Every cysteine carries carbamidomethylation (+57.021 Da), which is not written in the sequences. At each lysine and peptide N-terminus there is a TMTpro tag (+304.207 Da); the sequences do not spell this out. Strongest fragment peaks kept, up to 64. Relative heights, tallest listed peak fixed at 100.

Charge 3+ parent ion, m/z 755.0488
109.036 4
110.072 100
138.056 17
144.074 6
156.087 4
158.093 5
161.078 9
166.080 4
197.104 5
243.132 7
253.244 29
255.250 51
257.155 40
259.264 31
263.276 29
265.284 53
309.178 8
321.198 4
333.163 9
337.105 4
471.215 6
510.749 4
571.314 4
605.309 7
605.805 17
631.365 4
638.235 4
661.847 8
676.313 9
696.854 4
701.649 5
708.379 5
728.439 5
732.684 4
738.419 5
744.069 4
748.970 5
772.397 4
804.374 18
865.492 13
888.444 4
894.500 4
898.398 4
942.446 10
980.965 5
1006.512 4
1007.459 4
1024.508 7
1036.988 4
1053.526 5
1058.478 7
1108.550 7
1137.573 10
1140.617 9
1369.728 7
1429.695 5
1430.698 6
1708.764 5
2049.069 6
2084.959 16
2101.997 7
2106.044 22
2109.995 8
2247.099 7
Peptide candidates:
1. HLNSHMNALHQGMQANR 0.90
Mods: only the fixed ones
Formula: C87[13C]7H152N32[15N]2O27S2
Cleavages seen: 7 of 16
Neutral mass: 2262.125 Da
Residues whose order the peaks leave open: H1-L2, N3-M6, N7-A8, G12-M13, Q14-R17
Ions assigned: 110.072 -> imm(H); 158.093 -> y1-NH3; 471.215 -> y8++; 605.309 -> b8++; 661.847 -> b9++; 676.313 -> y6; 738.419 -> b4-H2O; 804.374 -> y7; 888.444 -> b13++; 1006.512 -> b6-H2O; 1024.508 -> b6; 1708.764 -> y15

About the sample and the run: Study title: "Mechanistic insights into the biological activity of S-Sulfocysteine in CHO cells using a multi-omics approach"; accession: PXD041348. The biological source of the sample is Cricetulus griseus. The sample: run type: fraction series; strain: CHO-K1 GS; material: cells; extract: tryptic peptides, high pH reversed-phase fraction; fraction: fraction 4. The protease here was trypsin. Instrument | timsTOF Pro.